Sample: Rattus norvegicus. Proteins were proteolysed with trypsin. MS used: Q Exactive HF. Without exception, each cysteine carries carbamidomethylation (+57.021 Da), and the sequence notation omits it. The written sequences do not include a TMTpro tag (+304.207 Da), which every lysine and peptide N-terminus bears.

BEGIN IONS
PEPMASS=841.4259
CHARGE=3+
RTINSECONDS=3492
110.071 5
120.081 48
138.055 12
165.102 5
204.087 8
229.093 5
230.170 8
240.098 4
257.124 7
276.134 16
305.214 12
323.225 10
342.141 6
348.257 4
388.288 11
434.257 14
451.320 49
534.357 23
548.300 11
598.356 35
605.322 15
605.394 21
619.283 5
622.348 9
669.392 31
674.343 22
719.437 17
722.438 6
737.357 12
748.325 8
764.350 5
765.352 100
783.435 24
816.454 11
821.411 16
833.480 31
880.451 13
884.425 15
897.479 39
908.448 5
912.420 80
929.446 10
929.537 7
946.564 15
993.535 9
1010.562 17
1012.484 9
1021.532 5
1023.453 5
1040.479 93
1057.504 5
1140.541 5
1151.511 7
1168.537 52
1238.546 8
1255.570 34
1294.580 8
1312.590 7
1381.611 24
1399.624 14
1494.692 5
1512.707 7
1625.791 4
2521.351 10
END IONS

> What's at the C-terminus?
Lysine, symbol K.

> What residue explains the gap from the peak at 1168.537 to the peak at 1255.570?
The step is 87.033; serine (S) has residue mass 87.032 and matches it.

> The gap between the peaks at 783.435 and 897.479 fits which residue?
For a gap of 114.044, the match is asparagine (N), with residue mass 114.043.

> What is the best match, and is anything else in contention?
ENGCFQQSGSLLNNAM(+15.99)K (confidence 99%)

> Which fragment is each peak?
{"y1": 451.32, "y2": 598.36, "y3": 669.39, "y4": 783.44, "y5": 897.48, "y6": 1010.56, "b1": 434.26, "b2": 548.30, "b3": 605.32, "b4": 765.35, "b5": 912.42, "b6": 1040.48, "b7": 1168.54, "b8": 1255.57, "b9": 1312.59, "b10": 1399.62, "b11": 1512.71, "b12": 1625.79, "y2-CH4SO": 534.36, "y3-CH4SO": 605.39, "y4-CH4SO": 719.44, "y5-CH4SO": 833.48, "y5-NH3": 880.45, "y6-CH4SO": 946.56, "y6-NH3": 993.54, "b4-NH3": 748.33, "b6-NH3": 1023.45, "b7-NH3": 1151.51, "b8-NH3": 1238.55, "b9-H2O": 1294.58, "b10-H2O": 1381.61, "b11-H2O": 1494.69, "a4": 737.36, "a5": 884.43, "a6": 1012.48, "a7": 1140.54, "internal NN": 229.09, "internal QQ": 257.12, "internal FQ": 276.13, "immonium F": 120.08, "cleaved tag": 305.21}

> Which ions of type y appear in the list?
y1, y2, y3, y4, y5 and y6.

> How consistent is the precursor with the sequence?
m/z calculated: 841.4256. Resulting error: +0.3 ppm.

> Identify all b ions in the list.
b1, b2, b3, b4, b5, b6, b7, b8, b9, b10, b11 and b12.

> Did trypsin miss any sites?
Missed cleavages: none.